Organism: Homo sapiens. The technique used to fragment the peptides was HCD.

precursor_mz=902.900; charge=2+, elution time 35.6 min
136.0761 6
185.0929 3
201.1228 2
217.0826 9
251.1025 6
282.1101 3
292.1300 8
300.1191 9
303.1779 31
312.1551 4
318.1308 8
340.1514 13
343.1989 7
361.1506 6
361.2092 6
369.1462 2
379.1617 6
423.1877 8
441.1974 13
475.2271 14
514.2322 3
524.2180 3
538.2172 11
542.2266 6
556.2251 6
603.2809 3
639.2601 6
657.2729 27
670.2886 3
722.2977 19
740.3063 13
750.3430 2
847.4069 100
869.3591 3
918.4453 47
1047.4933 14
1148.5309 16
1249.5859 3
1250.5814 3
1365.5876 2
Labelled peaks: 303.1779 [y2]; 475.2271 [y4]; 603.2809 [y5]; 847.4069 [y7]; 918.4453 [y8]; 1047.4933 [y9]; 1148.5309 [y10]; 1249.5859 [y11]; 340.1514 [b3]; 441.1974 [b4]; 556.2251 [b5]; 657.2729 [b6]; 423.1877 [b4-H2O]; 538.2172 [b5-H2O]; 639.2601 [b6-H2O]; 740.3063 [b7-H2O]; 869.3591 [b8-H2O]; 312.1551 [a3]; 201.1228 [int VT]; 217.0826 [int TD]; 300.1191 [int TDT-H2O]; 318.1308 [int TDT]; 1250.5814 [y11 isotope]
Ranking:
  [Gln->pyro-Glu]-QEVTDTTEAPFQGDQR, 99%
Modified residues: cyclisation to pyroglutamate on the N-terminus; Molecular formula: C75H113N21O31; Cleavages seen: 10 of 15; Species: Homo sapiens; Neutral mass: 1803.785 Da; Stretches of unproven order: Q1-V3, P10-F11, G13-D14, Q15-R16